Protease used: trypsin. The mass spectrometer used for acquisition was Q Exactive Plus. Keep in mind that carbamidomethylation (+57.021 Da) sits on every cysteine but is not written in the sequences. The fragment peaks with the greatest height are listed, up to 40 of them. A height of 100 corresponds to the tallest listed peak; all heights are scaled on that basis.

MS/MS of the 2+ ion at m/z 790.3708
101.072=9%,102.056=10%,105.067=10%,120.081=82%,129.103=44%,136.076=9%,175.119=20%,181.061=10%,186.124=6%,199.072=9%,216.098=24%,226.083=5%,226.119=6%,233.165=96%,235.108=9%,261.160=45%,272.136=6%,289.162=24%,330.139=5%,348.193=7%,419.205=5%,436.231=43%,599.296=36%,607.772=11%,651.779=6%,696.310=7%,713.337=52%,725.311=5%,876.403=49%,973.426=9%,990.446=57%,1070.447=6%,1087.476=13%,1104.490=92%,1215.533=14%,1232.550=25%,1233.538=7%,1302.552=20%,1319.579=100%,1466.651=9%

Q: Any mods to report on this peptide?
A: No, none.

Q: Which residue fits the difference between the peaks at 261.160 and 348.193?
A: They sit 87.033 apart, and that matches serine (S) (residue mass 87.032).

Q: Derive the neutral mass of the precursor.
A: 1578.727 Da, found by subtracting 1.00728 from the m/z and multiplying the difference by 2.

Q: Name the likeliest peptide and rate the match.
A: IFSQNNYNYFNR
Probability: 0.99

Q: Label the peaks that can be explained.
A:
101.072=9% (imm. Q),102.056=10% (unknown),105.067=10% (unknown),120.081=82% (imm. F),129.103=44% (unknown),136.076=9% (imm. Y),175.119=20% (y_1),181.061=10% (unknown),186.124=6% (unknown),199.072=9% (unknown),216.098=24% (int(SQ)),226.083=5% (unknown),226.119=6% (unknown),233.165=96% (a_2),235.108=9% (int(FS)),261.160=45% (b_2),272.136=6% (y_2-17),289.162=24% (y_2),330.139=5% (int(SQN)),348.193=7% (b_3),419.205=5% (y_3-17),436.231=43% (y_3),599.296=36% (y_4),607.772=11% (unknown),651.779=6% (y_10-17^2+),696.310=7% (y_5-17),713.337=52% (y_5),725.311=5% (y_11-17^2+),876.403=49% (y_6),973.426=9% (y_7-17),990.446=57% (y_7),1070.447=6% (unknown),1087.476=13% (unknown),1104.490=92% (y_8),1215.533=14% (y_9-17),1232.550=25% (y_9),1233.538=7% (unknown),1302.552=20% (y_10-17),1319.579=100% (y_10),1466.651=9% (y_11)

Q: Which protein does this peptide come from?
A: Trailer hitch homolog, putative (PF3D7_1474900, Q8IK89), residues 306 to 317.

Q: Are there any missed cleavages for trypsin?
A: No missed cleavages.